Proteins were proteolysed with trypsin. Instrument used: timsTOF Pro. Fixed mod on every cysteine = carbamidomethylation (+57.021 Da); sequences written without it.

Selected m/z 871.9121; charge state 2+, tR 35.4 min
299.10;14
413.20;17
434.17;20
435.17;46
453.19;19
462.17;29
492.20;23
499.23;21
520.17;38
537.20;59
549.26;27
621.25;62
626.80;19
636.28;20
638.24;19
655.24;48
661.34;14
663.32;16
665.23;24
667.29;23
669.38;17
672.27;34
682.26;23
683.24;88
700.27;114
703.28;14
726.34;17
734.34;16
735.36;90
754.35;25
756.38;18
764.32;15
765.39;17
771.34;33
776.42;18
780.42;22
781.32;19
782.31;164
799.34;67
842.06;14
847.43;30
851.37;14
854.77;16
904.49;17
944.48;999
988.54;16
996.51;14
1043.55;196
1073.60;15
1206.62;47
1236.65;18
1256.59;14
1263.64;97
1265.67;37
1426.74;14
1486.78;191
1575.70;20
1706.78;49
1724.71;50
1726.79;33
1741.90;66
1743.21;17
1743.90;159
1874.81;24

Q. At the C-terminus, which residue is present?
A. Arginine (R)

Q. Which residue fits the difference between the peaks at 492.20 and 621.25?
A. Between the peaks lies a gap of 129.05, matching glutamate (E), for which the residue mass is 129.04.

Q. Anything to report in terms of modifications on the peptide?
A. The answer is no.

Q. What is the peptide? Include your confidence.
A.
- DNSYGYVPLLEDSDR 0.90

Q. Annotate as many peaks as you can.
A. 492.20 (y4), 621.25 (y5), 734.34 (y6), 847.43 (y7), 944.48 (y8), 1043.55 (y9), 1206.62 (y10), 1263.64 (y11), 537.20 (b5), 700.27 (b6), 799.34 (b7), 299.10 (b3-H2O), 462.17 (b4-H2O), 520.17 (b5-NH3), 682.26 (b6-H2O), 683.24 (b6-NH3), 781.32 (b7-H2O), 782.31 (b7-NH3), 672.27 (a6), 771.34 (a7)

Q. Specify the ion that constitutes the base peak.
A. Assignment for m/z 944.48: y8, i.e. the last 8 residues (PLLEDSDR), charge 1+.